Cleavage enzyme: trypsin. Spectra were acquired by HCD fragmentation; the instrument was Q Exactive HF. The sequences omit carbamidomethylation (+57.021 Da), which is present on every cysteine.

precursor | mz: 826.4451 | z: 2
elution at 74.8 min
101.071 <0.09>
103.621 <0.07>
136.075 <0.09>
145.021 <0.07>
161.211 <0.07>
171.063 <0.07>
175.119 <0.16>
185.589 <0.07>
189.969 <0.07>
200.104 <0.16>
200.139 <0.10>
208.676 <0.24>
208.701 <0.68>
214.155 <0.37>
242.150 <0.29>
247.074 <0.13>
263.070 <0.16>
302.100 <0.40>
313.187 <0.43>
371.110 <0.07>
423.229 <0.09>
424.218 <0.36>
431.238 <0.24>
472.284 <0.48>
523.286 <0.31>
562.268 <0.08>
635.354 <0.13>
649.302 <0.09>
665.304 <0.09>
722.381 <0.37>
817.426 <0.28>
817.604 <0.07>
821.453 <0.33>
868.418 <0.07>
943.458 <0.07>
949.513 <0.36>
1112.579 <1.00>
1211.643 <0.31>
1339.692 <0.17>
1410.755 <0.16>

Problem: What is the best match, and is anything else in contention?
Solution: QLAQVYQVSYPTVR (99%)

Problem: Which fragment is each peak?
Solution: y9+ = 1112.579, y4+ = 472.284, b3+ = 313.187, a2+ = 214.155, y6+ = 722.381, y8+ = 949.513, b4-NH3+ = 424.218, y7+ = 821.453, b5-NH3+ = 523.286, y10+ = 1211.643, b2+ = 242.150, y11+ = 1339.692, y1+ = 175.119, y12+ = 1410.755, internal-AQ = 200.104, y5+ = 635.354, b4-H2O+ = 423.229, immonium Y = 136.075, a1+ = 101.071

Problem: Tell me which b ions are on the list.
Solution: b2 and b3.

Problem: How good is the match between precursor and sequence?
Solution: The computed m/z is 826.4438; the error is therefore +1.6 ppm.

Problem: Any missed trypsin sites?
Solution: None were missed.

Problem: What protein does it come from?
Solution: DUF2089 domain-containing protein (BSQ49_11480, A0A3S6QRN0, Liquorilactobacillus hordei), residues 27 to 40.